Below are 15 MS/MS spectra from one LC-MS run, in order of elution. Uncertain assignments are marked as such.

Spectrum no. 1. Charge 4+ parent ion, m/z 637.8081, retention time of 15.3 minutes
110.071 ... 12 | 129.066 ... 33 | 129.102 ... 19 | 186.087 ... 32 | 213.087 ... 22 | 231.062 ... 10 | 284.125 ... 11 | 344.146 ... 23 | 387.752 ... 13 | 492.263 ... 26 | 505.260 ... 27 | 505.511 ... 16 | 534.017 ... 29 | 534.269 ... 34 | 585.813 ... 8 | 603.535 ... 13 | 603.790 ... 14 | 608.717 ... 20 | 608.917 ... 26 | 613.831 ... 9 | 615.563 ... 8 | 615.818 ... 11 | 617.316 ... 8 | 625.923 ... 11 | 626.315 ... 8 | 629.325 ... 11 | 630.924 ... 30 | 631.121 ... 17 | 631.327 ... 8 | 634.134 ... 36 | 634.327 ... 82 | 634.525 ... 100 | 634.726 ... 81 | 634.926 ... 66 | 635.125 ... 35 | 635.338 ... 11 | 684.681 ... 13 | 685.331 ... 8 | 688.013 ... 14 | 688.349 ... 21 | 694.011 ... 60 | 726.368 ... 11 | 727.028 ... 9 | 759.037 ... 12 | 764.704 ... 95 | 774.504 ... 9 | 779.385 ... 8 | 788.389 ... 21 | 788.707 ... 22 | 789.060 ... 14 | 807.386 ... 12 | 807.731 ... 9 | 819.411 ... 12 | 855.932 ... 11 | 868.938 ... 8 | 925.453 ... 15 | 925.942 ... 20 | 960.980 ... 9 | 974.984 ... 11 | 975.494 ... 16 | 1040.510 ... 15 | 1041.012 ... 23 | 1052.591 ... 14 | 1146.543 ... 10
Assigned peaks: nothing assigned
Peptide call: no confident match

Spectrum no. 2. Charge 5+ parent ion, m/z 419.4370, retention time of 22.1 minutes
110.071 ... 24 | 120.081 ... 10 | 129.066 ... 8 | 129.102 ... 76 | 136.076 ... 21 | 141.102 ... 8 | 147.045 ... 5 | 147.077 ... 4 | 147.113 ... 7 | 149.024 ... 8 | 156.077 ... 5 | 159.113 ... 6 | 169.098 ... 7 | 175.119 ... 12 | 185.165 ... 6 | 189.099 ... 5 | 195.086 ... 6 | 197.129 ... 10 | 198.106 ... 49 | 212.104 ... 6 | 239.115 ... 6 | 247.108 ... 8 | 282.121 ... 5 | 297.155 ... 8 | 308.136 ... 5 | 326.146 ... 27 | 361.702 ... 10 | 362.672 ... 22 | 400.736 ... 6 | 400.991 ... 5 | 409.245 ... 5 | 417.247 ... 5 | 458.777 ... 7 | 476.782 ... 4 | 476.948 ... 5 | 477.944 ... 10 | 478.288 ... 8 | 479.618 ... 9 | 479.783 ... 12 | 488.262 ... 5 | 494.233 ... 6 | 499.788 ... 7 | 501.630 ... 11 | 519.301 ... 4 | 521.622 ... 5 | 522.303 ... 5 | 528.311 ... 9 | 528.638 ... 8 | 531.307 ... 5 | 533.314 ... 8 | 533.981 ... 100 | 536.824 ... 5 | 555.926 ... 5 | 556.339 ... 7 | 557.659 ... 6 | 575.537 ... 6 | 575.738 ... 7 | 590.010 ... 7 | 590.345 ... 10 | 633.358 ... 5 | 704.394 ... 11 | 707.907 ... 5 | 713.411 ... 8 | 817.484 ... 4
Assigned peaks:
175.119: y(1)
531.307: y(4)
477.944: y(12)^3+
501.630: y(13)^3+
533.981: y(14)^3+
557.659: y(15)^3+
590.010: y(16)^3+
239.115: b(2)
326.146: b(3)
212.104: b(4)^2+
494.233: b(5)
521.622: b(15)^3+
707.907: y(12)-NH3^2+
308.136: b(3)-H2O
519.301: internal PAPRP
590.345: internal PAPAPR
110.071: Imm-H
Peptide call: HTSPAPAPRPTPRPVPMKR
Chance of being right: 90%
Modifications: none; Molecular formula: C92H153N31O23S; Order not shown by the fragments: H1-T2, P8-V15, P16-K18

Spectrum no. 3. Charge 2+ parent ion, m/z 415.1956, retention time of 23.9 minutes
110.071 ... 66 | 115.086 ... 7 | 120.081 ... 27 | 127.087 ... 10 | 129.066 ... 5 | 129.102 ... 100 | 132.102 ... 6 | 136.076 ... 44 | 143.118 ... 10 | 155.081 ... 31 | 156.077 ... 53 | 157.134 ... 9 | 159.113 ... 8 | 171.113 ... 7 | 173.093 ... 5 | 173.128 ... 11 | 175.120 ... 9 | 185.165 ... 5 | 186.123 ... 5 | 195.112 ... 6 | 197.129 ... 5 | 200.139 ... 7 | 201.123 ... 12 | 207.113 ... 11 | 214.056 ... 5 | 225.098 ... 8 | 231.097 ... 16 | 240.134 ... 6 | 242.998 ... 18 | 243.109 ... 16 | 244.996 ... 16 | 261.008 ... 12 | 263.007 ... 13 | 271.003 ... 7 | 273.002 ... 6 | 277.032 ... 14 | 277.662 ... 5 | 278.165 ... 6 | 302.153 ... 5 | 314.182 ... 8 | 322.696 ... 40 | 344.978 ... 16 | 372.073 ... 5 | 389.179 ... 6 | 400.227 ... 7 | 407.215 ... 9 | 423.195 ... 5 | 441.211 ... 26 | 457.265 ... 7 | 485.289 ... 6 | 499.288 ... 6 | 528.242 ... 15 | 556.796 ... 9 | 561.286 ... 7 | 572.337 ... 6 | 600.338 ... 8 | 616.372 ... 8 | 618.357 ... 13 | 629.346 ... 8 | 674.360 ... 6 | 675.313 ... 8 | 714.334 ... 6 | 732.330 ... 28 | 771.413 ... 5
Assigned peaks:
156.077: y(1)
243.109: y(2)
441.211: y(4)
528.242: y(5)
675.313: y(6)
732.330: y(7)
155.081: b(2)
302.153: b(3)
389.179: b(4)
225.098: y(2)-H2O
423.195: y(4)-H2O
127.087: a(2)
110.071: Imm-H
120.081: Imm-F
Peptide call: PGFSPTSH
Chance of being right: 95%
Modifications: none; Molecular formula: C37H52N10O12; Order not shown by the fragments: P5-T6

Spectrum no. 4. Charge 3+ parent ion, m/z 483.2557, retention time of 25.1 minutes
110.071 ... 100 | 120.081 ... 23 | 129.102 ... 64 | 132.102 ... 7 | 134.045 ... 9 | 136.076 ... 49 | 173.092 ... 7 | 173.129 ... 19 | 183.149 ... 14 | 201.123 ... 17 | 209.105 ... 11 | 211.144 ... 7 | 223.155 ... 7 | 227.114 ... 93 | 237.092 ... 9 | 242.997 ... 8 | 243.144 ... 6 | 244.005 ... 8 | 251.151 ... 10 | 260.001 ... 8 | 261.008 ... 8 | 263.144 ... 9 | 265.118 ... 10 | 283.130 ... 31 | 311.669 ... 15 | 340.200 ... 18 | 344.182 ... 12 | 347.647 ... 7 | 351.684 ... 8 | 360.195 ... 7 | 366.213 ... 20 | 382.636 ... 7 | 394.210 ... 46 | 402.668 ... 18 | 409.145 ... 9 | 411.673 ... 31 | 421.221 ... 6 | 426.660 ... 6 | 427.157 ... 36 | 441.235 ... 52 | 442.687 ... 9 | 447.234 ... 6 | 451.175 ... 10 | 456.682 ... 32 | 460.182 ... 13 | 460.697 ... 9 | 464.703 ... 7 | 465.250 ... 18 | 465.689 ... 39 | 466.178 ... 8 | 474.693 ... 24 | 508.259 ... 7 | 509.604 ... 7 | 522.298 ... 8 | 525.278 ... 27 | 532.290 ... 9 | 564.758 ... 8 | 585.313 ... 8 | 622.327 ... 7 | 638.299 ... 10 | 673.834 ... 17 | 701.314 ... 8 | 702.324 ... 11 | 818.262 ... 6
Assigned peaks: nothing assigned
Peptide call: no peptide assigned

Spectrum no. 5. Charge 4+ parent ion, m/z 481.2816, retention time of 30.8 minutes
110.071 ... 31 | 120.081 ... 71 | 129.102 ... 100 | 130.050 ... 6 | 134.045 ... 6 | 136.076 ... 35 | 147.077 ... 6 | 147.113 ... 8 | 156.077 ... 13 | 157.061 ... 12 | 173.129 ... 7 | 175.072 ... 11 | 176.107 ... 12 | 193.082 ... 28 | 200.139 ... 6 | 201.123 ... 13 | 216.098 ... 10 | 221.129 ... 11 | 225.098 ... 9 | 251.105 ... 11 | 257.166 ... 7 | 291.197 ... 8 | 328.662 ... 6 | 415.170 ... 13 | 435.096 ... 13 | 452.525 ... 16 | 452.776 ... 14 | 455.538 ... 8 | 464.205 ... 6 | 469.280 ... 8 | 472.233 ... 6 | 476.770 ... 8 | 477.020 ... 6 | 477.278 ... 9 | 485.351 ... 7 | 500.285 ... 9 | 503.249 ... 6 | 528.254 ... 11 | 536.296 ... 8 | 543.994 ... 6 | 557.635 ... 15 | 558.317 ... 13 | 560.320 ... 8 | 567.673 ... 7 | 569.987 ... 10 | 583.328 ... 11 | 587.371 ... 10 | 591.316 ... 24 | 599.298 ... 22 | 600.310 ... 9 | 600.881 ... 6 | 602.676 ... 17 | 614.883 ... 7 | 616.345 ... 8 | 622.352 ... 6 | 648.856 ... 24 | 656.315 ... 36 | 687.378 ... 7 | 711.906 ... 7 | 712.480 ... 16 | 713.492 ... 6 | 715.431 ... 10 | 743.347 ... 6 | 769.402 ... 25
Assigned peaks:
134.045: y(1)
503.249: y(5)
616.345: y(6)
687.378: y(7)
500.285: y(10)^2+
648.856: y(13)^2+
201.123: b(2)
257.166: b(4)^2+
591.316: y(12)-H2O^2+
560.320: b(10)-NH3^2+
173.129: a(2)
477.020: prec-NH3^4+
Peptide call: VTRRIPAEGRVALARAAD
Chance of being right: 90%
Modifications: none; Molecular formula: C81H144N30O24; Order not shown by the fragments: V1-T2, P6-E8, G9-V11, A14-A17

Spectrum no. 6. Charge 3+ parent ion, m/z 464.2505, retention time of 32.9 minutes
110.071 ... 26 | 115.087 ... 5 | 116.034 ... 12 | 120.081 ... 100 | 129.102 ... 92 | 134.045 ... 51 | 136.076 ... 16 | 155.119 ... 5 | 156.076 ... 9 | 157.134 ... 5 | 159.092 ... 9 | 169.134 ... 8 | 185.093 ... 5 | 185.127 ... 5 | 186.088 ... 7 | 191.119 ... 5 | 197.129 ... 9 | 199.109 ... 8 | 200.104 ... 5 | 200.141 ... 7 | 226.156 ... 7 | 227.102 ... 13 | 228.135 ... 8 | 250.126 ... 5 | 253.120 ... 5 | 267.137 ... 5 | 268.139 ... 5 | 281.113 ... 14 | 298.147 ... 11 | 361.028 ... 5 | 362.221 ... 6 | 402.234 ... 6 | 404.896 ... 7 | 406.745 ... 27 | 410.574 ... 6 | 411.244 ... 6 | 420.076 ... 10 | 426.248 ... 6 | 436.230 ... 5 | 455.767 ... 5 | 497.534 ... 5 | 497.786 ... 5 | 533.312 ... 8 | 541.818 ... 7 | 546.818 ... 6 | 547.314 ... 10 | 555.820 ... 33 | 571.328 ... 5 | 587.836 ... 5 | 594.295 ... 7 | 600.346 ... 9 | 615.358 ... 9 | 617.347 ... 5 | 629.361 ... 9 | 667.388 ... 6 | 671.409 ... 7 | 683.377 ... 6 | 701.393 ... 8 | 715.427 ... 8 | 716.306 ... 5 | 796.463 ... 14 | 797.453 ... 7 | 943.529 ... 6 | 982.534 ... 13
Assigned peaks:
134.045: y(1)
281.113: y(2)
555.820: b(9)^2+
629.361: b(10)^2+
116.034: y(1)-H2O
411.244: b(3)-NH3
796.463: b(6)-NH3
546.818: b(9)-H2O^2+
547.314: b(9)-NH3^2+
120.081: Imm-F
159.092: Imm-W
Peptide call: KWLKKEPEAFD
Chance of being right: 60%

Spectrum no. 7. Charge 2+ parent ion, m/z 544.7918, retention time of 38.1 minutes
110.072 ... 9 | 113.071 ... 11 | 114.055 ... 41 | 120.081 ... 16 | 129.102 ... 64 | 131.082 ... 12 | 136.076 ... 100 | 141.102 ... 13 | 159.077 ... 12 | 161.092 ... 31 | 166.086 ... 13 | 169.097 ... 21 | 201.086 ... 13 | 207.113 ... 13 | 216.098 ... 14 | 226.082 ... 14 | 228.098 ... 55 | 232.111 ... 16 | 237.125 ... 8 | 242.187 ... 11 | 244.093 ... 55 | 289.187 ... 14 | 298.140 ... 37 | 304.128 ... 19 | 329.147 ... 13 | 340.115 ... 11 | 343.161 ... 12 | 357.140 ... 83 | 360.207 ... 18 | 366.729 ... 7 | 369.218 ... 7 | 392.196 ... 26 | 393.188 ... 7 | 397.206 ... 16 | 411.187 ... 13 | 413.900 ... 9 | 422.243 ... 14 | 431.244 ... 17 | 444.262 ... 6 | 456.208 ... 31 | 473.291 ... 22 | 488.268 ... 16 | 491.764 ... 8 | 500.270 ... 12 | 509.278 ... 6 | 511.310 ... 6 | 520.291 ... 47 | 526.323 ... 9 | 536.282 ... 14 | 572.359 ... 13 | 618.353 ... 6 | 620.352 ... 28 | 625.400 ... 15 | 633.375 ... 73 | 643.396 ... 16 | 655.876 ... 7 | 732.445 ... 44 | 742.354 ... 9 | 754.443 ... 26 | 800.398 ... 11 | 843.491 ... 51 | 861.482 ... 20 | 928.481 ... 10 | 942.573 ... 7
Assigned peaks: nothing assigned
Peptide call: unidentified

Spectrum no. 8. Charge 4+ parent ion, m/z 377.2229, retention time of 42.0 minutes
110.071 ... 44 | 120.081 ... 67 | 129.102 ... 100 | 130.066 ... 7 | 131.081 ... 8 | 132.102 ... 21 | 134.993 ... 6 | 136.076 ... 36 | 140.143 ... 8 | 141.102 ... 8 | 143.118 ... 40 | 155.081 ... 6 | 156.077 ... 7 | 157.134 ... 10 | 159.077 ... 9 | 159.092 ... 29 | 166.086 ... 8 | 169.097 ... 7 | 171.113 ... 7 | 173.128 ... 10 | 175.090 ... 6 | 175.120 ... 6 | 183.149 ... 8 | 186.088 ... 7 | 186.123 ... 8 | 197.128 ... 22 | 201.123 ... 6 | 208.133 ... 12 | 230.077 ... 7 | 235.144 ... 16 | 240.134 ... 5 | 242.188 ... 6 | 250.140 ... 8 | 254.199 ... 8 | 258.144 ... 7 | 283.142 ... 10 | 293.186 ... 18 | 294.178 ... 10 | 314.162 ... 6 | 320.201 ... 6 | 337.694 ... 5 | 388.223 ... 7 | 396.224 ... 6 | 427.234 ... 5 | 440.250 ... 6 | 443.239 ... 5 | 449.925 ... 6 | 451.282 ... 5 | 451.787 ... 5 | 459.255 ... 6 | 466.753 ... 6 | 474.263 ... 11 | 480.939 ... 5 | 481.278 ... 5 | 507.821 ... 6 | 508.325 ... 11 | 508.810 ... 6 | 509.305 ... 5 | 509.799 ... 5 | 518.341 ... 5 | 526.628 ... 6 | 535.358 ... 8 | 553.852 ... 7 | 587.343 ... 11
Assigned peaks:
166.086: y(1)
294.178: y(2)
535.358: y(4)
518.341: y(9)^2+
553.852: y(10)^2+
171.113: b(2)
143.118: a(2)
258.144: a(3)
120.081: Imm-F
Peptide call: GLDNAGKTTILKKF
Chance of being right: 55%

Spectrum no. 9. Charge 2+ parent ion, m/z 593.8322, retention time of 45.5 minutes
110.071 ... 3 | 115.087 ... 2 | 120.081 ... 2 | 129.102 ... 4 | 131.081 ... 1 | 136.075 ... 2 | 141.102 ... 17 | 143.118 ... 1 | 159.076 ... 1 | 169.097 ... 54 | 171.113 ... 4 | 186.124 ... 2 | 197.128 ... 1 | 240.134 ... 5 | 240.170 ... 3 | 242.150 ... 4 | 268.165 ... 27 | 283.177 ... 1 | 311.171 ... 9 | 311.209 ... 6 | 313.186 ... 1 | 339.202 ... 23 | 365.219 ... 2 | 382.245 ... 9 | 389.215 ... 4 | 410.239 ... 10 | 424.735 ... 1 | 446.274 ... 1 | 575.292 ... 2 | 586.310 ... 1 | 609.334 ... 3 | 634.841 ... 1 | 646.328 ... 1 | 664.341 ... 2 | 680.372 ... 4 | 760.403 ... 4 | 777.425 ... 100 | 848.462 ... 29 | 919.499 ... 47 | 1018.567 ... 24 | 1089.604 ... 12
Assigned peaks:
446.274: y(4)
609.334: y(5)
680.372: y(6)
777.425: y(7)
389.215: y(7)^2+
848.462: y(8)
424.735: y(8)^2+
919.499: y(9)
1018.567: y(10)
1089.604: y(11)
169.097: b(2)
268.165: b(3)
339.202: b(4)
410.239: b(5)
760.403: y(7)-NH3
141.102: a(2)
240.170: a(3)
311.209: a(4)
382.245: a(5)
143.118: internal AV-CO
171.113: internal AV
240.134: internal AAP
242.150: internal AVA
311.171: internal AAPA
313.186: internal AVAA
575.292: internal PAYSR
646.328: internal PAYSRA
136.075: Imm-Y
Peptide call: PAVAAPAYSRAL
Chance of being right: 99%
Modifications: none; Molecular formula: C54H87N15O15; Order not shown by the fragments: S9-L12

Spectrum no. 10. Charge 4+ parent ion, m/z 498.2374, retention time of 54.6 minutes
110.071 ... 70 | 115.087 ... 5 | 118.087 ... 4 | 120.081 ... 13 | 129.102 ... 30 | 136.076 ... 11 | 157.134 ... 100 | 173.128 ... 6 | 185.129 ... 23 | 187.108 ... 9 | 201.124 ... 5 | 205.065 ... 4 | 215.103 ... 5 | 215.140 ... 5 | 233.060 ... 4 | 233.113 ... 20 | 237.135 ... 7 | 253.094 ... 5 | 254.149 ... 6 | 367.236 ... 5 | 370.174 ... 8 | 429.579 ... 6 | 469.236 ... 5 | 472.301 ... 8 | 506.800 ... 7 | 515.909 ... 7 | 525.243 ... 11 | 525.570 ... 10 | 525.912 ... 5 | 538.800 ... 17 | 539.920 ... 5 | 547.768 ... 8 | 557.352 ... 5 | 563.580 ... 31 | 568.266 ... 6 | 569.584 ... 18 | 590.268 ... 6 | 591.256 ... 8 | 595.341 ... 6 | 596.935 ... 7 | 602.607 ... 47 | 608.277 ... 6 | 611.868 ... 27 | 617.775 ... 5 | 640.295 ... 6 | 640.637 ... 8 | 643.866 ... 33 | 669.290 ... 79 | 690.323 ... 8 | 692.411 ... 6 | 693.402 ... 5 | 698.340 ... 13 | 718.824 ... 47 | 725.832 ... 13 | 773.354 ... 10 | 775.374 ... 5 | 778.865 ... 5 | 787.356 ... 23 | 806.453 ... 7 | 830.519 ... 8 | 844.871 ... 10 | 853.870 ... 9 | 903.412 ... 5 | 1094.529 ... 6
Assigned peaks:
118.087: y(1)
233.113: y(2)
370.174: y(3)
469.236: y(4)
568.266: y(14)^3+
903.412: y(15)^2+
602.607: y(15)^3+
640.295: y(16)^3+
185.129: b(2)
215.103: y(2)-H2O
778.865: y(13)-NH3^2+
157.134: a(2)
110.071: Imm-H
120.081: Imm-F
Peptide call: ALCEENMRGVRFDVHDV
Chance of being right: 90%
Modifications: none; Molecular formula: C83H132N26O27S2; Order not shown by the fragments: E4-D13

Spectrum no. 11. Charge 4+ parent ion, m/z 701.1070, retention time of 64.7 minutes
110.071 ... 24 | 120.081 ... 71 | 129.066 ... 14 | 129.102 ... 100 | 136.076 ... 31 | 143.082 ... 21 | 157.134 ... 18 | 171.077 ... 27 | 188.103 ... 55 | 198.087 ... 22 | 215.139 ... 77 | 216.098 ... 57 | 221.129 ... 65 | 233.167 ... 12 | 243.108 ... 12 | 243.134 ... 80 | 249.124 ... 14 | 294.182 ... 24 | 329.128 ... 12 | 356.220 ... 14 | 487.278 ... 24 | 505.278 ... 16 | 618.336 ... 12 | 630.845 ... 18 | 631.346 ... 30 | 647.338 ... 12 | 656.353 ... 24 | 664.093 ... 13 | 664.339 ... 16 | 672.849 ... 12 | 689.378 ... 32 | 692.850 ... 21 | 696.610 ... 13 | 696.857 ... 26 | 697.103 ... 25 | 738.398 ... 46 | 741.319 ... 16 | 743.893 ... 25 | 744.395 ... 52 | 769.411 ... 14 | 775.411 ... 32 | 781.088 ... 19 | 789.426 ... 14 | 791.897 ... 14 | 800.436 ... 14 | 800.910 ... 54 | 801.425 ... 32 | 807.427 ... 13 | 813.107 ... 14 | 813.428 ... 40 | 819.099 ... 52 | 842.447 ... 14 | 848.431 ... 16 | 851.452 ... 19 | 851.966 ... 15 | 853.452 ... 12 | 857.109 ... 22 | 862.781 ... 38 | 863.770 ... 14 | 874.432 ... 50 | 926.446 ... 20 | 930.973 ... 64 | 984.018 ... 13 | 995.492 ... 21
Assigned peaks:
487.278: y(8)^2+
789.426: y(13)^2+
618.336: y(15)^3+
984.018: y(16)^2+
656.353: y(16)^3+
738.398: y(18)^3+
781.088: y(19)^3+
819.099: y(20)^3+
862.781: y(21)^3+
647.338: y(21)^4+
216.098: b(2)
198.087: b(2)-H2O
329.128: b(3)-H2O
848.431: b(14)-H2O^2+
188.103: a(2)
696.610: prec-H2O^4+
696.857: prec-NH3^4+
120.081: Imm-F
136.076: Imm-Y
697.103: prec-NH3^4+ iso1
Peptide call: NTMNQFVNKFNVLYDRQGIGRRM
Chance of being right: 90%
Modifications: none; Molecular formula: C121H193N39O34S2; Order not shown by the fragments: N1-T2, F6-V7, K9-F10, N11-D15, R16-M23

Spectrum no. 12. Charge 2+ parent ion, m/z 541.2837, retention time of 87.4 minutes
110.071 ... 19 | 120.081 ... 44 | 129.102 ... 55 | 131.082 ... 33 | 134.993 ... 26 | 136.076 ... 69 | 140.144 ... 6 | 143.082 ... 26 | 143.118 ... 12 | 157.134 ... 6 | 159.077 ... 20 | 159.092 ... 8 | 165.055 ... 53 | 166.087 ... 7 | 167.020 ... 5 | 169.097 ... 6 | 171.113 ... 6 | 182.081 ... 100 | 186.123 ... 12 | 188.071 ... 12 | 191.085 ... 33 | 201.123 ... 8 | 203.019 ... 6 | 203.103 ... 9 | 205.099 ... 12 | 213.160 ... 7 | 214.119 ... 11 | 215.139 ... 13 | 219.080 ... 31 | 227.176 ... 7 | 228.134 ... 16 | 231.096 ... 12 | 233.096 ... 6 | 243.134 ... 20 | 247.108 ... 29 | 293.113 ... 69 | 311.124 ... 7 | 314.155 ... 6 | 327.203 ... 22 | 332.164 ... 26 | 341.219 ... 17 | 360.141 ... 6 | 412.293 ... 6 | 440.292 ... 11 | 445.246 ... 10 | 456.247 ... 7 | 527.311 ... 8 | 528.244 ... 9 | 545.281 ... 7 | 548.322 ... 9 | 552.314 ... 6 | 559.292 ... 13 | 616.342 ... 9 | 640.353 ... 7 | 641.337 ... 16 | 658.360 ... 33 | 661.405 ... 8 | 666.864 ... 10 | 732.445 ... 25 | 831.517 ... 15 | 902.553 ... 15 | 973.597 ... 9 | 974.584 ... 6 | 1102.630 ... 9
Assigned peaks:
182.081: y(1)
311.124: y(2)
219.080: b(2)
332.164: b(3)
445.246: b(4)
559.292: b(5)
658.360: b(6)
293.113: y(2)-H2O
314.155: b(3)-H2O
640.353: b(6)-H2O
641.337: b(6)-NH3
191.085: a(2)
327.203: internal LNV
341.219: internal ILN
456.247: internal NVLE
136.076: Imm-Y
Peptide call: SMILNVLEY
Chance of being right: 98%
Modifications: none; Molecular formula: C49H80N10O15S; Order not shown by the fragments: S1-M2

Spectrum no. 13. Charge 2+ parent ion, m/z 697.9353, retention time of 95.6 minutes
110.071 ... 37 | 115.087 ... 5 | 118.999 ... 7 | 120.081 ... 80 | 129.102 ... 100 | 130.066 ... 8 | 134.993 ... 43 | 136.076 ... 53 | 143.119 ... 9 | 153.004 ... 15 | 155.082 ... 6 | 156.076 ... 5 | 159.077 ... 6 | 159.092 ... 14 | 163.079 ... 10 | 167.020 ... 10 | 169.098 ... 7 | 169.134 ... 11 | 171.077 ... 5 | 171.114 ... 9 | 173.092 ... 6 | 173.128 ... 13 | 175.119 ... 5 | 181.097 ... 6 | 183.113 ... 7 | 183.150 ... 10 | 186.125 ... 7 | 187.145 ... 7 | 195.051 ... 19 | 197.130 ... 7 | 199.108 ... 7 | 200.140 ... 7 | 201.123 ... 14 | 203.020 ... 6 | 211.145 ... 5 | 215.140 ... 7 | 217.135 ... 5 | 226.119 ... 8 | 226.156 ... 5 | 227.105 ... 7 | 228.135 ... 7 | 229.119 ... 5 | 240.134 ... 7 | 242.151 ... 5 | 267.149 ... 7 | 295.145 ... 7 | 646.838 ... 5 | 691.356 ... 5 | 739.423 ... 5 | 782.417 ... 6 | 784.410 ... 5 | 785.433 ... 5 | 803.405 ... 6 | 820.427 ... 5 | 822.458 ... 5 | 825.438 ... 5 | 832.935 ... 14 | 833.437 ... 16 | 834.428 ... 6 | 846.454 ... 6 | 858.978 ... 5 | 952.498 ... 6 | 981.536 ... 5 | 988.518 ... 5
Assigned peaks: nothing assigned
Peptide call: unidentified

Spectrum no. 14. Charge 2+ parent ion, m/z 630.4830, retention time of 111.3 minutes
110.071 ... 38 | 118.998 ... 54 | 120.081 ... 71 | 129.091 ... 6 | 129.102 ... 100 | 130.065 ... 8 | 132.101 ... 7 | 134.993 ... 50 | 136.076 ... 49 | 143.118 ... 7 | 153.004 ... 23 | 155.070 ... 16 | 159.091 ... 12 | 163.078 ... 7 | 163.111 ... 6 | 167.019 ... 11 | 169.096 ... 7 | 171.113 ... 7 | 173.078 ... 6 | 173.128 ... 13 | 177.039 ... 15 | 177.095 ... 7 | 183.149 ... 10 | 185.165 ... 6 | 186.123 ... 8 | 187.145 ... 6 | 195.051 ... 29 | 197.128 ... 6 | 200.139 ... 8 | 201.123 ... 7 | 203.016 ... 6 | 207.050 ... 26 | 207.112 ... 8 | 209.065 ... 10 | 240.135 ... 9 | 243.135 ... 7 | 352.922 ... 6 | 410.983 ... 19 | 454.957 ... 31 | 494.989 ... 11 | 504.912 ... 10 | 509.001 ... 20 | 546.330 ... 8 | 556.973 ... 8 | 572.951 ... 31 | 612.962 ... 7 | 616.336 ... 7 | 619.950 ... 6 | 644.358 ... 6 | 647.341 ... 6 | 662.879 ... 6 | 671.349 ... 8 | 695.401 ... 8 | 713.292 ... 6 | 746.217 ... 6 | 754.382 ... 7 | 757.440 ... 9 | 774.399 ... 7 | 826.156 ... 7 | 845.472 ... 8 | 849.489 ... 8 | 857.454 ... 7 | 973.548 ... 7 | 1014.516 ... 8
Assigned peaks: nothing assigned
Peptide call: unknown

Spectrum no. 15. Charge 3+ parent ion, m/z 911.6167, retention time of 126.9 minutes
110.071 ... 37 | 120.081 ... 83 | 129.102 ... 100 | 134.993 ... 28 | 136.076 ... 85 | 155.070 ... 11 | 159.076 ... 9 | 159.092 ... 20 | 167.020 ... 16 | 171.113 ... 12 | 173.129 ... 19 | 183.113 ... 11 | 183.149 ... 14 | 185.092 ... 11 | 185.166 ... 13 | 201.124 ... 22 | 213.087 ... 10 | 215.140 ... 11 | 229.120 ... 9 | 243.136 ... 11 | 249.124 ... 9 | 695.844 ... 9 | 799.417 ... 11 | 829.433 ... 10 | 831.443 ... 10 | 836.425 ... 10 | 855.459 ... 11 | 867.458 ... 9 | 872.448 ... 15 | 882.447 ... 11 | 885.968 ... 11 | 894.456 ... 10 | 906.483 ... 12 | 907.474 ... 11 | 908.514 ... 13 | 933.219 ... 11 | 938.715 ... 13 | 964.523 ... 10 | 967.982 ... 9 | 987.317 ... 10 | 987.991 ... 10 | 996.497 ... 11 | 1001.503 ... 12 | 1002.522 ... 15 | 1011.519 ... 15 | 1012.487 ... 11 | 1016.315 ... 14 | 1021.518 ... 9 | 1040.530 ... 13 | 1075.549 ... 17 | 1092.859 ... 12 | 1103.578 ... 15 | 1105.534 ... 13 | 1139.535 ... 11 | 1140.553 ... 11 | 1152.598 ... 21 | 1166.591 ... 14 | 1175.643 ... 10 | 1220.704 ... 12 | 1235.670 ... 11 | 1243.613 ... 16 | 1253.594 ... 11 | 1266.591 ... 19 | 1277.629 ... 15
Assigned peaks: nothing assigned
Peptide call: unidentified

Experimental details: The study's record names Escherichia coli and Homo sapiens. The sample: strain: A549; material: cells. Protease digestion: not performed. Instrument used: Orbitrap Exploris 480. Fragmentation used: HCD.